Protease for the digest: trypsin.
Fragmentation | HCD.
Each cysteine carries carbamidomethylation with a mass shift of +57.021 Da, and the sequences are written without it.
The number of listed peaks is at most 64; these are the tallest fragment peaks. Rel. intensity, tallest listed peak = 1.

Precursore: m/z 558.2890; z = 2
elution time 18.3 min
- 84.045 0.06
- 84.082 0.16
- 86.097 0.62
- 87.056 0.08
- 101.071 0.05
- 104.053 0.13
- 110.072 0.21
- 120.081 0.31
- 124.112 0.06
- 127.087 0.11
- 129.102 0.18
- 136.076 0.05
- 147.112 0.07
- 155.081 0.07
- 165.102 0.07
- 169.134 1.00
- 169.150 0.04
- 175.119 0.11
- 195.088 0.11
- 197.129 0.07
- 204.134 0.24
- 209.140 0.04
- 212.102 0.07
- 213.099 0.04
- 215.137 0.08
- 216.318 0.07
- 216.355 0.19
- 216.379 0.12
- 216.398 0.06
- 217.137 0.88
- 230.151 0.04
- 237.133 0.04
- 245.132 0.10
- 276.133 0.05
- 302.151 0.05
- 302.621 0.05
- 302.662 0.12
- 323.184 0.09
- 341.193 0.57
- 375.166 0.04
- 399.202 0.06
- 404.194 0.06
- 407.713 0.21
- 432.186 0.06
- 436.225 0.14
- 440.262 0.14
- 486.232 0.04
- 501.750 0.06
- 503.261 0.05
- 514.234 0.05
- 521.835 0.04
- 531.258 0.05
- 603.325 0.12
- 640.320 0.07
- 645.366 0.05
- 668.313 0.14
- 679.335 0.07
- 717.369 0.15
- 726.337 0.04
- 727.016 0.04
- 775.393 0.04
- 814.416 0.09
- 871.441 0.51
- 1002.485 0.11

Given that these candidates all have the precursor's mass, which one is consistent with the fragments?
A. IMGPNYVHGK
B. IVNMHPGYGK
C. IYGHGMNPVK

Option: A; peptide: IMGPNYVHGK.

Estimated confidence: confident
Annotated peaks: 84.082 is imm(K-NH3), 86.097 is imm(L/I), 87.056 is imm(N), 104.053 is imm(M), 110.072 is imm(H), 127.087 is int(GP-CO), 129.102 is y1-H2O, 136.076 is imm(Y), 147.112 is y1, 155.081 is int(GP), 195.088 is int(HG), 204.134 is y2, 209.140 is int(VH-CO), 212.102 is int(PN), 217.137 is a2, 237.133 is int(VH), 245.132 is b2, 302.151 is b3, 323.184 is y3-H2O, 341.193 is y3, 375.166 is int(PNY), 399.202 is b4, 407.713 is y7^2, 432.186 is int(GPNY), 436.225 is y8^2, 440.262 is y4, 501.750 is y9^2, 603.325 is y5, 668.313 is int(PNYVHG), 717.369 is y6, 814.416 is y7, 871.441 is y8, 1002.485 is y9